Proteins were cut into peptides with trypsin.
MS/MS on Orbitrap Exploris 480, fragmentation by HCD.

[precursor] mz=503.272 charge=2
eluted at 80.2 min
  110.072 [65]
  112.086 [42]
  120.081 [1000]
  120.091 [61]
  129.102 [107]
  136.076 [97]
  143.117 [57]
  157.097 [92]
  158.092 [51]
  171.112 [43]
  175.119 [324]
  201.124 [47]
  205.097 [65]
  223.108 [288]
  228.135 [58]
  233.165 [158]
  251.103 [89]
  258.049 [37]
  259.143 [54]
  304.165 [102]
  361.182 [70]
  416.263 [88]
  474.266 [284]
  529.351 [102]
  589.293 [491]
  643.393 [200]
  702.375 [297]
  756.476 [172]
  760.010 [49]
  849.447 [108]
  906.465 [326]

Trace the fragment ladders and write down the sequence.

Precursor neutral mass is 1004.529 Da (m/z 503.272, charge state 2+).

Here is the y series, read from the C-terminus and starting from water plus a proton (19.018):
y1 175.119: +156.101 = R
y? 361.182: +186.063 = maybe W, or A + D, or E + G; order not shown
y? 474.266: +113.084 = L/I
y? 589.293: +115.027 = D
y? 702.375: +113.082 = L/I
y? 849.447: +147.072 = F
y? 906.465: +57.018 = G
MH+ minus the last y ion: 99.07 = V

b series, N-terminal end first, starting from the mass of a proton (1.007):
b? 157.097: +156.090 = maybe R, or G + V; order not shown
b? 304.165: +147.068 = F

Putting the steps together: VGFLDL<gap 186.063>R. This is not a full sequence. L stands for leucine or isoleucine, which have the same mass.

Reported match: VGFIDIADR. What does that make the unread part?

AD weighs 186.064, for the gap of 186.063.
Its calculated mass is 1004.529 Da, and the precursor gives 1004.529.

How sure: confident
Annotation: imm(R-NH3) 112.09 | imm(F) 120.08 | a2 129.10 | b2 157.10 | y1-NH3 158.09 | y1 175.12 | int GF 205.10 | b3 304.17 | y3 361.18 | y4 474.27 | y5 589.29 | y6 702.38 | y7 849.45 | y8 906.47